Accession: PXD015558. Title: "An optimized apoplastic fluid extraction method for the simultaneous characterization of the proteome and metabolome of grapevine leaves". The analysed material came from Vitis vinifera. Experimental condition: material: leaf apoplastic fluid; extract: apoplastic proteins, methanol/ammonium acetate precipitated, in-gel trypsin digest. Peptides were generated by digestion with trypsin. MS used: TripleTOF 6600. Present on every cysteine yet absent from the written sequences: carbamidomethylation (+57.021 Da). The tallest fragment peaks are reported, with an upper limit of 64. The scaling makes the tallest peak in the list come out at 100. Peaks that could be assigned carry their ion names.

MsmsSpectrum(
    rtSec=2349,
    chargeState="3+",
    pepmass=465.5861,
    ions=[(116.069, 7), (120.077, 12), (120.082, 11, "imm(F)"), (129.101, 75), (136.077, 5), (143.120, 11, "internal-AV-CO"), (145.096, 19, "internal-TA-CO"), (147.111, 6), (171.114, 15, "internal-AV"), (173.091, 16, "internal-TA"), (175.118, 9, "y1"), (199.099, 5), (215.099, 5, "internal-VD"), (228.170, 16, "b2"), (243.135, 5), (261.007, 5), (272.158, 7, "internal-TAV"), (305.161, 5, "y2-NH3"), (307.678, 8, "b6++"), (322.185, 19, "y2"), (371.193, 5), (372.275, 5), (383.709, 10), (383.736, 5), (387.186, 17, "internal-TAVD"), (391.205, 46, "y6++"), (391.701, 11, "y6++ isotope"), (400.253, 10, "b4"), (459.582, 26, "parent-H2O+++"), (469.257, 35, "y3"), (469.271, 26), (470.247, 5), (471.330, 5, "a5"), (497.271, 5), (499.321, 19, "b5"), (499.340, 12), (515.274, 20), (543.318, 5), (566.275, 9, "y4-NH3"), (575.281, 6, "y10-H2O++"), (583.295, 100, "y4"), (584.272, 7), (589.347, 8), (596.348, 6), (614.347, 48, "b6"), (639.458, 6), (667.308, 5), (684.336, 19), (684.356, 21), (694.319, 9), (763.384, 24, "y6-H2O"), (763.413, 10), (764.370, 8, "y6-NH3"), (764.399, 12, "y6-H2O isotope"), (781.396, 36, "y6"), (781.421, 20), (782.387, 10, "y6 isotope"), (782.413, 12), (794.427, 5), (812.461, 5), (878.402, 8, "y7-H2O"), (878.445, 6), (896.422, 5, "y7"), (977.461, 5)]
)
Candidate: VKTAVDPTNFFR
P(correct): 98%
PTMs: none; Molecular formula: C64H99N17O18; Bonds covered: 8 of 11; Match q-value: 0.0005; Residues the ladder does not order: V1-K2, T3-A4, P7-T8